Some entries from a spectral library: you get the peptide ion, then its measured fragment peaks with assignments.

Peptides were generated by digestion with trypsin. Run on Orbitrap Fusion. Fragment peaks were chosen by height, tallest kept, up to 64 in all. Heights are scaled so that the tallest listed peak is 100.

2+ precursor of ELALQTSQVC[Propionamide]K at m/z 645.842
101.071 33 imm(Q)
102.055 22 a(1)
110.072 21
120.081 16
129.066 50
129.102 67 y(1)-H2O
130.087 11 y(1)-NH3
136.076 61
147.076 13
147.113 48 y(1)
157.133 21
159.077 17
171.112 13
173.129 14
175.119 37
185.128 10
197.127 33
199.179 14
201.123 35
213.161 12
215.138 100 a(2)
225.123 14 b(2)-H2O
228.135 12
230.115 14
240.098 58
241.081 12
243.132 72 b(2)
249.159 15
258.108 36
296.161 37 b(3)-H2O
303.178 20
314.171 48 b(3)
321.158 55 y(2)
420.227 18 y(3)
545.307 12
616.337 36
635.319 13 y(5)
736.360 48 y(6)
747.645 20
832.410 18
847.405 19 y(7)-NH3
855.462 17
864.415 13 y(7)
919.446 57
977.501 13 y(8)
1032.518 36
1048.539 13 y(9)
How sure: highly likely